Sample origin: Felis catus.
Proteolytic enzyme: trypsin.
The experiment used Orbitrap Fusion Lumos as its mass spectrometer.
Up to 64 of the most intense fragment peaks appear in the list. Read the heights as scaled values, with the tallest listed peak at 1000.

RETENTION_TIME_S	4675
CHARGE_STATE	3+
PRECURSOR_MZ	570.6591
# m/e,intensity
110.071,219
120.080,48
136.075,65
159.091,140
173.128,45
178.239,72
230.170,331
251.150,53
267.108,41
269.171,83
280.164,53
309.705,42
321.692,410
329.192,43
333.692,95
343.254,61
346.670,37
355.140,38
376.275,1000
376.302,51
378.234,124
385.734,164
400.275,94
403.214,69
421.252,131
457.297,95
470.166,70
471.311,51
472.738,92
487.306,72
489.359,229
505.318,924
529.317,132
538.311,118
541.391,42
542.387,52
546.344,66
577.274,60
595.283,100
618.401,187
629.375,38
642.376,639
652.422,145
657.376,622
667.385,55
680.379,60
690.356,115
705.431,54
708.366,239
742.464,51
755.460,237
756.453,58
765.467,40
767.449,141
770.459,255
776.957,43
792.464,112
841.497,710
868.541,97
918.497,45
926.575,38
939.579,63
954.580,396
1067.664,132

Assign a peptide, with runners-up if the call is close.
ESLGHALPLSSLEK[+229.1629] - 0.99

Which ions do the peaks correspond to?
y1: 376.275
y2: 505.318
y3: 618.401
y3 2+: 309.705
y4: 705.431
y5: 792.464
b6: 595.283
b7: 708.366
b8 2+: 403.214
b9: 918.497
y2-H2O: 487.306
b6-H2O: 577.274
b7-H2O: 690.356
immonium H: 110.071
cleaved tag: 230.170

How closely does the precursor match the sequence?
With a calculated m/z of 570.6594, the error comes to -0.4 ppm.

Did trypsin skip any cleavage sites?
No missed cleavages.

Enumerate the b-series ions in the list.
b6, b7, b8 and b9.

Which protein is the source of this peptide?
Long-chain-fatty-acid--CoA ligase ACSBG1 (ACSBG1, A0ABI7Z3X1), residues 123 to 136.